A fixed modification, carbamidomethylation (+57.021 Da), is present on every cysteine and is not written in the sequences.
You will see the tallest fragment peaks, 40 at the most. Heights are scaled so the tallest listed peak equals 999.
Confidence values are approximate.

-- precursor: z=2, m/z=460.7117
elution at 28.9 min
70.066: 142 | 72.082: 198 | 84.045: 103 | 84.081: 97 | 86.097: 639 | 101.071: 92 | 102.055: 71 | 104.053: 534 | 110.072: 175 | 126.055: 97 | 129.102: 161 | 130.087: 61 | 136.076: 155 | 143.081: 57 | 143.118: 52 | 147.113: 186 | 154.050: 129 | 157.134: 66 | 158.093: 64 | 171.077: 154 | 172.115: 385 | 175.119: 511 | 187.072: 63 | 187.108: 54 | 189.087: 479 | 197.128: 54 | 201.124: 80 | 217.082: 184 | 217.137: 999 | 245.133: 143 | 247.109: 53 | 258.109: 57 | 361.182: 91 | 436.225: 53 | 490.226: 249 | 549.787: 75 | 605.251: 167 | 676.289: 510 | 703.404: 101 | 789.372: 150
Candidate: MLADEADR (prob. 0.99)
Molecular formula: C36H61N11O15S
Calculated monoisotopic mass: 919.4069 Da
Mass error: +2.1 ppm
Organism: Caenorhabditis elegans
Residues whose order the peaks leave open: A6-D7
Ion assignments: Imm-E-H2O 84.045, Imm-L/I 86.097, Imm-E 102.055, Imm-M 104.053, y1-NH3 158.093, y1 175.119, internal AD 187.072, a2 217.137, b2 245.133, y3 361.182, y4 490.226, y5 605.251, y6 676.289, y7 789.372

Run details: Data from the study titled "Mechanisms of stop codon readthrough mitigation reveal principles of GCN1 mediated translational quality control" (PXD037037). Species in the dataset: Caenorhabditis elegans and Homo sapiens. The enzyme used for digestion was trypsin. Spectra were recorded on Q Exactive HF using HCD fragmentation.